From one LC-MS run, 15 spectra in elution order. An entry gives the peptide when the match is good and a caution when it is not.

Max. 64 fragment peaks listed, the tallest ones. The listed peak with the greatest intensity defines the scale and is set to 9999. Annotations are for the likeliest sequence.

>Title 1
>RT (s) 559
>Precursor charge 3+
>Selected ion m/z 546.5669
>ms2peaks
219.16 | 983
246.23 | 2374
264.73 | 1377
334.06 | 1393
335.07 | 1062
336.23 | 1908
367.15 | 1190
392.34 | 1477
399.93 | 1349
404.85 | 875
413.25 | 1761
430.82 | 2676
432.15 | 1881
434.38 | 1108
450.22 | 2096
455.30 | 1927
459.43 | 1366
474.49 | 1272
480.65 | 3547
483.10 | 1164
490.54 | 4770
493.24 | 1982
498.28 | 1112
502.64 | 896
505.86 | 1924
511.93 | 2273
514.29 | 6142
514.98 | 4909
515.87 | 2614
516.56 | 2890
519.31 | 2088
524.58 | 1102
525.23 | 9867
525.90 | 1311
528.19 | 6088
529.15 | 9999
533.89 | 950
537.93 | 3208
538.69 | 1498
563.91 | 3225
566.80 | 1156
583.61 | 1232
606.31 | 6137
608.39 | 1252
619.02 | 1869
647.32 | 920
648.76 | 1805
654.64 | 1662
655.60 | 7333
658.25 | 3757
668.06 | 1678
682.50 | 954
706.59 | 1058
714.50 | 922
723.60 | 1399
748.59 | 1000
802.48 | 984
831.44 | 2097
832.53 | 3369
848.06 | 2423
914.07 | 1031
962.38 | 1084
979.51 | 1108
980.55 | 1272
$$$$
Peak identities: 658.25 [y5], 655.60 [y10++], 748.59 [y12++ +AD], 980.55 [b9], 490.54 [b9++]
Candidate: AAADHM[+15.9949]YGM[+15.9949]PHNYK (80%) / none of these (20%)
Measured neutral mass: 1636.679 Da

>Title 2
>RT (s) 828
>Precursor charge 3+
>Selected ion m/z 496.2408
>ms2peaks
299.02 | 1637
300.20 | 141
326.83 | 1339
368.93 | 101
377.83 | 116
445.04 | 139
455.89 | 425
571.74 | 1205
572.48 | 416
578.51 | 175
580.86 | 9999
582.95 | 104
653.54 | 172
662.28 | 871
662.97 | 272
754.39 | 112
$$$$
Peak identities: 754.39 [y6], 455.89 [y8++ +GV], 580.86 [y10++ +YS], 662.28 [y11++ +Y], 571.74 [y10-H2O++], 299.02 [a2]
Candidate: YYYSGVAQDHKR (90%)
Backbone bonds with an ion: 4 of 11 | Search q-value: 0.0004 | Source protein: Phosphoribosylamine--glycine ligase (purD, A0A2T5IIJ8) | Measured neutral mass: 1485.701 Da

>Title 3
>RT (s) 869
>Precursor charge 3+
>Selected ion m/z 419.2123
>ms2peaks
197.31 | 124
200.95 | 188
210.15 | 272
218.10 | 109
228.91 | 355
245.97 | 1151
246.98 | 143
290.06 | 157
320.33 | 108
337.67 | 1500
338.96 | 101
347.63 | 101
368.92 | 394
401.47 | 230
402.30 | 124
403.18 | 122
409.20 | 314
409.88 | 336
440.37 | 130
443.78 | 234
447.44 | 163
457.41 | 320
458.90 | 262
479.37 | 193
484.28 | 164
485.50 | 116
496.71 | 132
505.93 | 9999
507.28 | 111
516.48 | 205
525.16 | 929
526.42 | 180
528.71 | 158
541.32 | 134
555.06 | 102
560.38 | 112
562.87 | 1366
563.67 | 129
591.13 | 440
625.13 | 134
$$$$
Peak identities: 210.15 [y3++ +EDR], 457.41 [y8++], 505.93 [y9++ +P], 337.67 [y9+++], 562.87 [y10++ +N], 245.97 [b2 +MN]
Candidate: MNPPLRGAEDR (99%)
Backbone bonds with an ion: 4 of 10 | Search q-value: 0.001 | Source protein: Dihydroorotase (pyrC, A0A2T5IL28) | Measured neutral mass: 1254.615 Da

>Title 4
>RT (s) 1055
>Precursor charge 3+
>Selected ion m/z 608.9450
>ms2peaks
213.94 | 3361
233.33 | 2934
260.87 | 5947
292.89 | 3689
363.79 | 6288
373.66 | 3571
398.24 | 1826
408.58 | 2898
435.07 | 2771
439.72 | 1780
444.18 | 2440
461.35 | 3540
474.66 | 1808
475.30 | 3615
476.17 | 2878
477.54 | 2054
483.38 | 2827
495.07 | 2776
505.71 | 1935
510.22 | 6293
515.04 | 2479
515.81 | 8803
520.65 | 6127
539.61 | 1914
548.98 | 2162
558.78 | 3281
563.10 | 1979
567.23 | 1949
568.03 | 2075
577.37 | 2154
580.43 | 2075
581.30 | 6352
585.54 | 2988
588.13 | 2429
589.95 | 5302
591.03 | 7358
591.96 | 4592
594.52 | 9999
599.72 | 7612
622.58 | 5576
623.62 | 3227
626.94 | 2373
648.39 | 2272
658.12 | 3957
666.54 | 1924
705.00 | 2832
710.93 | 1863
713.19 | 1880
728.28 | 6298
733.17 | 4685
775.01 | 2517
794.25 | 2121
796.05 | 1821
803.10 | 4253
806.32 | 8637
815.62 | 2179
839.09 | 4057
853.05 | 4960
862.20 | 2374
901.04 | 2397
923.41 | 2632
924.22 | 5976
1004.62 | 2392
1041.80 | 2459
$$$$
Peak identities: 923.41 [y8], 505.71 [y9++ +S], 622.58 [y11++ +FS], 658.12 [y12++ +A], 806.32 [y15++ +PAQ], 213.94 [b3 +AAA], 510.22 [b6 +PAQ], 581.30 [b7 +A], 728.28 [b8 +F], 408.58 [b9++ +S], 710.93 [b15++], 588.13 [y5-NH3]
Candidate: AAAPAQAFSSNM[+15.9949]GEAETR (90%)
Backbone bonds with an ion: 7 of 17 | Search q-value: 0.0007 | Source protein: Dihydrolipoamide acetyltransferase component of pyruvate dehydrogenase complex (C8U37_101219, A0A2T5IRD0) | Measured neutral mass: 1823.813 Da

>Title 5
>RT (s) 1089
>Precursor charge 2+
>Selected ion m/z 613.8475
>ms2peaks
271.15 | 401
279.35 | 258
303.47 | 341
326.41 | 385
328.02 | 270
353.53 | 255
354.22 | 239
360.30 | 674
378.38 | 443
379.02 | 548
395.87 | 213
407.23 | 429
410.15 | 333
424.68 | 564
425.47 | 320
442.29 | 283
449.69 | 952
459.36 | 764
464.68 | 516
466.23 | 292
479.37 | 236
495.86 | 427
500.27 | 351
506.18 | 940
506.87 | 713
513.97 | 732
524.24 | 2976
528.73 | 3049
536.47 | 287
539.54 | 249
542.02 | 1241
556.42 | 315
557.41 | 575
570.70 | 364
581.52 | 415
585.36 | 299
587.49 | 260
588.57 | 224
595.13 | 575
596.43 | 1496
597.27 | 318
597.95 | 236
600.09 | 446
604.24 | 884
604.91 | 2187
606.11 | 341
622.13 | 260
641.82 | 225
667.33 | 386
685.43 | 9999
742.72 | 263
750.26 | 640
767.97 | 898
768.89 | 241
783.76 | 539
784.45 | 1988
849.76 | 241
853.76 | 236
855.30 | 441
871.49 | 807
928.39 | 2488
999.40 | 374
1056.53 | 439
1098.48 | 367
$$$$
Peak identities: 360.30 [y3 +GRK], 459.36 [y4 +V], 685.43 [y6 +PE], 784.45 [y7 +V], 871.49 [y8 +S], 928.39 [y9 +G], 999.40 [y10 +A], 1056.53 [y11 +G], 528.73 [y11++], 542.02 [b7], 442.29 [y4-NH3], 667.33 [y6-H2O], 524.24 [b7-H2O], 271.15 [a4], 604.91 [p-H2O++]
Candidate: GLGAGSVPEVGRK (99%)
Backbone bonds with an ion: 8 of 12 | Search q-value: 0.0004 | Source protein: Cell division protein FtsZ (ftsZ, A0A2T5IR51) | Measured neutral mass: 1225.680 Da

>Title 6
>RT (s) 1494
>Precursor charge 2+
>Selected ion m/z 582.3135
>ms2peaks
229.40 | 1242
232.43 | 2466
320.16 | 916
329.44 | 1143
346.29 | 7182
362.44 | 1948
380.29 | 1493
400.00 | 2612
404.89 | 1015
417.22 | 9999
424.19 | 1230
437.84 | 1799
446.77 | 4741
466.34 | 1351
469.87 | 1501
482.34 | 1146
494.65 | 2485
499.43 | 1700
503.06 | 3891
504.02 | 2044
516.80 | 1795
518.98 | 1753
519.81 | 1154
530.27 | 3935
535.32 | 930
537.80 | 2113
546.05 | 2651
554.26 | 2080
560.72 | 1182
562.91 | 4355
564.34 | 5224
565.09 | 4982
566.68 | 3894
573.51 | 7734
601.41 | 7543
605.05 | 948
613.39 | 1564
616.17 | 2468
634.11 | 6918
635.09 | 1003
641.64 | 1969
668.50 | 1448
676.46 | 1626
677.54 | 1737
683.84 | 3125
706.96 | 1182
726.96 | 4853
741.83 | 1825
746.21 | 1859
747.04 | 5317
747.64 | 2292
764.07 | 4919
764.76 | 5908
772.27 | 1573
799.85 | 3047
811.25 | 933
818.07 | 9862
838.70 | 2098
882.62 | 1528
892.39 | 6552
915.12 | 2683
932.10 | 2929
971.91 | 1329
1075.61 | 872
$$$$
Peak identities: 417.22 [y4], 530.27 [y5 +L], 601.41 [y6 +A], 764.07 [y7 +Y], 892.39 [y8 +Q], 446.77 [y8++], 503.06 [y9++ +I], 400.00 [b4], 562.91 [b5 +Y], 634.11 [b6 +A], 747.04 [b7 +L], 818.07 [b8 +A], 932.10 [b9 +N], 546.05 [b5-NH3], 616.17 [b6-H2O], 573.51 [p-H2O++], 635.09 [b6 13C]
Candidate: SAIQYALANGR (99%)
Backbone bonds with an ion: 8 of 10 | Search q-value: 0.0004 | Source protein: Isocitrate dehydrogenase [NADP] (C8U37_101225, A0A2T5IRE4) | Measured neutral mass: 1162.612 Da

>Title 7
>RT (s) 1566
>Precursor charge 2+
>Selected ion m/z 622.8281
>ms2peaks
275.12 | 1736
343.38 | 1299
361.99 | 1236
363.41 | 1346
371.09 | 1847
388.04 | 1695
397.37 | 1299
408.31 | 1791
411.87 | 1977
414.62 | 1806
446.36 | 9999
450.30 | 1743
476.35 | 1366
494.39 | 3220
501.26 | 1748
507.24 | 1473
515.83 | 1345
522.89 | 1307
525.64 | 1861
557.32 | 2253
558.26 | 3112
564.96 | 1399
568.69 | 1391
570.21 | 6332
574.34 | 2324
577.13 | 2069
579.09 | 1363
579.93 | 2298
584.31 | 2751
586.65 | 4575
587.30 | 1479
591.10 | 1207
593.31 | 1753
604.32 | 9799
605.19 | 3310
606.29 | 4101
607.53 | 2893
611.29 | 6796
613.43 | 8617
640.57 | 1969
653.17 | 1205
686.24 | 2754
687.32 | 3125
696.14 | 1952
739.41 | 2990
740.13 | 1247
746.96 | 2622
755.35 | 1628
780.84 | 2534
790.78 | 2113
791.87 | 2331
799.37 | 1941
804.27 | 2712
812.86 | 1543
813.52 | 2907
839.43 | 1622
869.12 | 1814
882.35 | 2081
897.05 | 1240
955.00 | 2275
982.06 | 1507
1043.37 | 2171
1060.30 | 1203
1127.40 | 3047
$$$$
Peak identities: 446.36 [y4], 574.34 [y5 +Q], 687.32 [y6 +I], 515.83 [y9++ +LDD], 558.26 [b5], 799.37 [b7 +IQ], 557.32 [y5-NH3 or y10-H2O++], 613.43 [p-H2O++]
Candidate: ITLDDIQPSSR (90%)
Backbone bonds with an ion: 4 of 10 | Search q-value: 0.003 | Source protein: ATPase subunit of ABC transporter with duplicated ATPase domains (C8U37_1239, A0A2T5IBQ4) | Measured neutral mass: 1243.642 Da

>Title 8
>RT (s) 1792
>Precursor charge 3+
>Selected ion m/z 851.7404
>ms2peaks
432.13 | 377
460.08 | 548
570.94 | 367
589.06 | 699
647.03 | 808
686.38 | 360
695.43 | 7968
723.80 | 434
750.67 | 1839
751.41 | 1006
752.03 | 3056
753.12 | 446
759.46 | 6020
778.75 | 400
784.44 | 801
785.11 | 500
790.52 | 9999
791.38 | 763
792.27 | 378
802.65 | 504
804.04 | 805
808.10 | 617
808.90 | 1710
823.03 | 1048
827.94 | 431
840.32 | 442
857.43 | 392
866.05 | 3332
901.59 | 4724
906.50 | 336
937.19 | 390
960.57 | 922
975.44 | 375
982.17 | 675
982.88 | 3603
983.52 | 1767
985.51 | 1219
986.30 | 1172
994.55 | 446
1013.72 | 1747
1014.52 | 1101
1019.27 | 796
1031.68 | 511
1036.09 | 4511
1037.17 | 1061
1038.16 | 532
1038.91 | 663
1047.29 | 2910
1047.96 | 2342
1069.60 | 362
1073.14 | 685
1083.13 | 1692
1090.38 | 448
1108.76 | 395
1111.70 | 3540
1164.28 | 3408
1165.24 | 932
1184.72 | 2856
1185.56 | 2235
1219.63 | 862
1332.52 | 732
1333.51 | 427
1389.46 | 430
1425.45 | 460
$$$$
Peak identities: 647.03 [y12++], 1389.46 [y13 +P], 695.43 [y13++], 759.46 [y14++ +Q], 808.90 [y15++ +V], 866.05 [y16++ +N], 901.59 [y17++ +A], 982.88 [y18++ +Y], 1047.29 [y19++ +E], 1083.13 [y20++ +A], 1111.70 [y21++ +G], 1184.72 [y22++ +F], 790.52 [y22+++], 460.08 [b5], 589.06 [b6 +E], 752.03 [b7 +Y], 823.03 [b8 +A], 937.19 [b9 +N], 1036.09 [b10 +V], 1164.28 [b11 +Q], 570.94 [b6-H2O], 1019.27 [b10-NH3], 750.67 [y14-NH3++ or y14-H2O++], 753.12 [b7 13C], 1165.24 [b11 13C]
Candidate: AIFGAEYANVQPHSGSQANMAAYR (99%)
Backbone bonds with an ion: 11 of 23 | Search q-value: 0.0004 | Source protein: Serine hydroxymethyltransferase (glyA, A0A2T5IN50) | Measured neutral mass: 2552.199 Da

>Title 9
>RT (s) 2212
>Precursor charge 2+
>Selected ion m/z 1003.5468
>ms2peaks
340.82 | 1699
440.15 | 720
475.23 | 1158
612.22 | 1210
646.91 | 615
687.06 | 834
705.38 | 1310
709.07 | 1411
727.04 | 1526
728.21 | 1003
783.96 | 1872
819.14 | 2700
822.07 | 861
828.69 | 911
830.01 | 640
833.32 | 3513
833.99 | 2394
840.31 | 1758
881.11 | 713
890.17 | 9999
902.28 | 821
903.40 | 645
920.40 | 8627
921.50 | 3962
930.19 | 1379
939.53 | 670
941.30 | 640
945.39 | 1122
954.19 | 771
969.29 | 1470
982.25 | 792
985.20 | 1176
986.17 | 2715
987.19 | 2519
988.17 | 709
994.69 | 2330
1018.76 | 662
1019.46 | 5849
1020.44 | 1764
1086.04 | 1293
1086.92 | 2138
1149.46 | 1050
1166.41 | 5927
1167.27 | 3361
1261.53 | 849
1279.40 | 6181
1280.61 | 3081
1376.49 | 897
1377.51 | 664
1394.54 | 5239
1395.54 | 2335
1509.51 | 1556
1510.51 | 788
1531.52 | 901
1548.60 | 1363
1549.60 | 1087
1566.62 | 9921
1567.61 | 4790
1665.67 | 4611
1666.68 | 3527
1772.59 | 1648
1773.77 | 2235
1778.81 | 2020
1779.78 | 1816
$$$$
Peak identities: 475.23 [y4], 705.38 [y6 +TE], 819.14 [y7 +N], 920.40 [y8 +T], 1019.46 [y9 +V], 1166.41 [y10 +F], 1279.40 [y11 +L], 1394.54 [y12 +D], 1509.51 [y13 +D], 1566.62 [y14 +G], 783.96 [y14++], 1665.67 [y15 +V], 833.32 [y15++], 1778.81 [y16 +I], 890.17 [y16++], 954.19 [y17++ +Q], 340.82 [b3 +VQI], 440.15 [b4 +V], 612.22 [b6 +GD], 727.04 [b7 +D], 840.31 [b8 +L], 1531.52 [b14], 1772.59 [b16 +KL], 902.28 [y8-H2O], 1149.46 [y10-NH3], 1261.53 [y11-H2O], 1376.49 [y12-H2O], 1548.60 [y14-H2O], 709.07 [b7-H2O], 969.29 [b9-H2O], 994.69 [p-H2O++], 921.50 [y8 13C], 1020.44 [y9 13C], 1167.27 [y10 13C], 1395.54 [y12 13C], 1510.51 [y13 13C], 1549.60 [y14-H2O 13C], 1567.61 [y14 13C], 1666.68 [y15 13C], 1773.77 [b16 13C], 1779.78 [y16 13C]
Candidate: VQIVGDDLFVTNTEKLSK (99%)
Backbone bonds with an ion: 14 of 17 | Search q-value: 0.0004 | Source protein: Enolase (eno, A0A2T5IN80) | Measured neutral mass: 2005.079 Da

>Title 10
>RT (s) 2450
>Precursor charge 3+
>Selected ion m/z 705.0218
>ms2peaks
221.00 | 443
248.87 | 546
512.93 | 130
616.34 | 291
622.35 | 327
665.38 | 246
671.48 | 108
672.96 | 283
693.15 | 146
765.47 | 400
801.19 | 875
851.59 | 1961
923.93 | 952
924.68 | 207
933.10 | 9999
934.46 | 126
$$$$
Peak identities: 672.96 [y11++], 765.47 [y13++ +NA], 801.19 [y14++ +A], 851.59 [y15++ +T], 933.10 [y16++ +Y], 622.35 [y16+++], 923.93 [y16-H2O++], 221.00 [a2]
Candidate: TFYTANAGLAELRQEIC[+57.0215]R (90%)
Backbone bonds with an ion: 5 of 17 | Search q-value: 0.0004 | Source protein: Aminotransferase (C8U37_103100, A0A2T5IPG3) | Measured neutral mass: 2112.044 Da

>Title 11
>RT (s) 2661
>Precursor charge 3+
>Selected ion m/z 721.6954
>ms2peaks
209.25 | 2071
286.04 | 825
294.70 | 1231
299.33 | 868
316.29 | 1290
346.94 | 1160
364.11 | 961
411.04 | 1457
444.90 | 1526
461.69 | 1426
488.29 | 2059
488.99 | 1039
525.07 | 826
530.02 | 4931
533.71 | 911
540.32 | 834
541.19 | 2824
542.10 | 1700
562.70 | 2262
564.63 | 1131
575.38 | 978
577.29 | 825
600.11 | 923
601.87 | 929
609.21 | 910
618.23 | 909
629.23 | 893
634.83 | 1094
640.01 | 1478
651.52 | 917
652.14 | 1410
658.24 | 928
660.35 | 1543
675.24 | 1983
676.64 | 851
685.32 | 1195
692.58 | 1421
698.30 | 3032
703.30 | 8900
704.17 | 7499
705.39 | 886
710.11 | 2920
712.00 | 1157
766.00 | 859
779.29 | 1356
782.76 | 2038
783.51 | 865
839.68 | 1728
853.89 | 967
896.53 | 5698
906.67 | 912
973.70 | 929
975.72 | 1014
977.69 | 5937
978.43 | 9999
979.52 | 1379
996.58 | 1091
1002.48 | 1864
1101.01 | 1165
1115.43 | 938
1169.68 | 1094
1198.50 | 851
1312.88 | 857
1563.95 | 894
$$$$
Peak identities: 525.07 [y9++], 1563.95 [y14], 782.76 [y14++], 896.53 [y16++ +DI], 978.43 [y17++ +Y], 698.30 [y18+++ +H], 209.25 [b2 +AH], 600.11 [b5 +YDI], 1115.43 [b10], 973.70 [b17++]
Candidate: AHYDIAESLDILDFERGAK (80%) / none of these (20%)
Measured neutral mass: 2162.064 Da

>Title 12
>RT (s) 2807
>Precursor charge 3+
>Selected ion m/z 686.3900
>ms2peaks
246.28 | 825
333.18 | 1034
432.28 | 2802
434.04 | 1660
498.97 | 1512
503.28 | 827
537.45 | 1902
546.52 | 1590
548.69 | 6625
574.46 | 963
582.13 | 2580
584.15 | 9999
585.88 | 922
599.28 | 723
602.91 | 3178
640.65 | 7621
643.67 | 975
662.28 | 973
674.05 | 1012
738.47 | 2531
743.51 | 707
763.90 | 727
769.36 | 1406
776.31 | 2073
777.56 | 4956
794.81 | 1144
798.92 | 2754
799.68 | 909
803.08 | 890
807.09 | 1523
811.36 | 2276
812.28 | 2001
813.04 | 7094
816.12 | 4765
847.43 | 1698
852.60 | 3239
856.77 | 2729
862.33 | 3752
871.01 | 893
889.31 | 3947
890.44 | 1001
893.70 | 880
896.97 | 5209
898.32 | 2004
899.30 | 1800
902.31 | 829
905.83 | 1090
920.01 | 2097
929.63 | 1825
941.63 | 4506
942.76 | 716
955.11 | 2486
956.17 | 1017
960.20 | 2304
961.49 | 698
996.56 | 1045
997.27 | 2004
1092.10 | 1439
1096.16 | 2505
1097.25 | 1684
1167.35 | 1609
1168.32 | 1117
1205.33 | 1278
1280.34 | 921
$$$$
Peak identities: 246.28 [y2 +AR], 432.28 [y4 +SV], 503.28 [y5 +A], 574.46 [y6 +A], 852.60 [y8 +YD], 738.47 [y14++], 816.12 [y16++ +GV]
Candidate: VVAGVGVPQITAIYDAASVAR (90%)
Backbone bonds with an ion: 7 of 20 | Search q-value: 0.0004 | Source protein: Inosine-5'-monophosphate dehydrogenase (guaB, A0A2T5IIF9) | Measured neutral mass: 2056.148 Da

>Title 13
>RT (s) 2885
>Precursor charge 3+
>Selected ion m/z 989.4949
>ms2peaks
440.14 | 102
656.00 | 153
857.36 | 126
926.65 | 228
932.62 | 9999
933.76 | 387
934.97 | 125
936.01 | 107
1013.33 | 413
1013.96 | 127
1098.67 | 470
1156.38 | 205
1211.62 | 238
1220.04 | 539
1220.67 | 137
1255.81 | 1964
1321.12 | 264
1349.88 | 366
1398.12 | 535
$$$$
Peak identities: 1013.33 [y18++], 1098.67 [y20++ +GI], 1156.38 [y21++ +D], 1220.04 [y22++ +Q], 1255.81 [y23++ +A], 1321.12 [y24++ +M], 1349.88 [y25++ +G], 1398.12 [y26++ +P], 932.62 [y26+++]
Candidate: GNPGMAQDGITLVDIAENDHQGLVQFVK (90%)
Backbone bonds with an ion: 8 of 27 | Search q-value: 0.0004 | Source protein: Phosphoribosylamine--glycine ligase (purD, A0A2T5IIJ8) | Measured neutral mass: 2965.463 Da

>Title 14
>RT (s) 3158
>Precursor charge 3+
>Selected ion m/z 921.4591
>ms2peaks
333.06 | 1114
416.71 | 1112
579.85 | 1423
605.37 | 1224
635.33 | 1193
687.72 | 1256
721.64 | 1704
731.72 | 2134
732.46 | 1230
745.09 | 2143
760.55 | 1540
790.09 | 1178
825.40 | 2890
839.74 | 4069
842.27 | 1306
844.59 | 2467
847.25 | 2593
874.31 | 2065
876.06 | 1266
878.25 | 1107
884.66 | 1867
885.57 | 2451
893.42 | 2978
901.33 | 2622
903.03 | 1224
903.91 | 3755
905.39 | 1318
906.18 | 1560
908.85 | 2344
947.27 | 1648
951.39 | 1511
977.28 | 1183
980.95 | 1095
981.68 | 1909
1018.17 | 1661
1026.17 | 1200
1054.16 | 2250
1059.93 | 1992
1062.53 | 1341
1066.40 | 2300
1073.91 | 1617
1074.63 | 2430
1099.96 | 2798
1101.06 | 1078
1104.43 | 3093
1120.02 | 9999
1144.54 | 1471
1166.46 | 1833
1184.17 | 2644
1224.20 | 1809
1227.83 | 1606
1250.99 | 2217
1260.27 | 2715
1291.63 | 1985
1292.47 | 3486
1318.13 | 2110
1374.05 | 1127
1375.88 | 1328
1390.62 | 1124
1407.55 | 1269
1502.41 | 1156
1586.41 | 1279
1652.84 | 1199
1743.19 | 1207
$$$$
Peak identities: 903.91 [y8], 844.59 [y16++], 908.85 [y17++ +E], 1066.40 [y20++ +DIS], 687.72 [b13++], 1260.27 [b24++], 1104.43 [a11]
Candidate: M[+15.9949]IAGLEDISEGELVIGDTLM[+15.9949]NDVAPK (90%)
Backbone bonds with an ion: 6 of 25 | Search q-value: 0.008 | Source protein: Carbohydrate ABC transporter ATP-binding protein (CUT1 family) (C8U37_11175, A0A2T5IJI8) | Measured neutral mass: 2761.355 Da

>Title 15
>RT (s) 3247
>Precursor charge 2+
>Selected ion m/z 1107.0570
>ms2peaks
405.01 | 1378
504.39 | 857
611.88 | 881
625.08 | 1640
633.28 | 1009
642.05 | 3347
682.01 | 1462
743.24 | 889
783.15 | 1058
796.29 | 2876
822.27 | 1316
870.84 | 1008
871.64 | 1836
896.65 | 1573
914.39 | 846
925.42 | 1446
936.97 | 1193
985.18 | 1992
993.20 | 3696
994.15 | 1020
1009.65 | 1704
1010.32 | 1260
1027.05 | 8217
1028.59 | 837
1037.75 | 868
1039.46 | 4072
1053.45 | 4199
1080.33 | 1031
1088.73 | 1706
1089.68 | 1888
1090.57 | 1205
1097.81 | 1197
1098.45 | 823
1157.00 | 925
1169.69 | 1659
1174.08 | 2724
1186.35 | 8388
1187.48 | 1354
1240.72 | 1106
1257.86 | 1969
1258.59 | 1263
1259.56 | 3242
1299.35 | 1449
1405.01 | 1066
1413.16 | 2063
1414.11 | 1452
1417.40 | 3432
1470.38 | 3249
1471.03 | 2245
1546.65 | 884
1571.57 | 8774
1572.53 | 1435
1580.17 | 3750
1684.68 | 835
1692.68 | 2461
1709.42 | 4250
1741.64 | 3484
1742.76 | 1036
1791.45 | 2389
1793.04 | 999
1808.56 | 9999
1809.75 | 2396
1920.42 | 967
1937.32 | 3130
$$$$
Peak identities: 405.01 [y3 +ETR], 633.28 [y5 +EV], 796.29 [y6 +Y], 925.42 [y7 +E], 1039.46 [y8 +N], 1186.35 [y9 +F], 1299.35 [y10 +I], 1470.38 [y12 +GN], 1571.57 [y13 +T], 1684.68 [y14 +I], 1741.64 [y15 +G], 936.97 [y16++ +M], 993.20 [y17++ +L], 642.05 [b6], 743.24 [b7 +T], 914.39 [b9 +GN], 1417.40 [b13], 1709.42 [b15 +YE], 1808.56 [b16 +V], 625.08 [b6-NH3], 783.15 [b8-NH3], 1010.32 [b10-NH3], 1692.68 [b15-NH3], 1097.81 [p-H2O++], 1187.48 [y9 13C], 1572.53 [y13 13C], 1742.76 [y15 13C], 1809.75 [b16 13C]
Candidate: NILMGITGNIFNEYEVETR (99%)
Backbone bonds with an ion: 14 of 18 | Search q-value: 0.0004 | Source protein: Homoserine dehydrogenase (C8U37_10196, A0A2T5IR10) | Measured neutral mass: 2212.099 Da

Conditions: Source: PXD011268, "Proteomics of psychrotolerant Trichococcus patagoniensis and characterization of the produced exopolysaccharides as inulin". Source organism: Trichococcus patagoniensis. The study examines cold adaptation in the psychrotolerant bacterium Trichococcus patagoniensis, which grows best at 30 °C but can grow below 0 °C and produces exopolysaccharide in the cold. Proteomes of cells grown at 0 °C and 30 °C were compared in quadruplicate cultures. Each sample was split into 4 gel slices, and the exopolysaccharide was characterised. Conditions of this sample: strain: DSM 18806T; material: cells; treatment: growth at 30 °C; extract: French press lysate, in-gel tryptic digest; fraction: gel slice b. Enzyme: trypsin. The mass spectrometer used was LTQ Orbitrap, with CID as the fragmentation method. Fragments were measured at unit resolution, so match them within 0.5 m/z.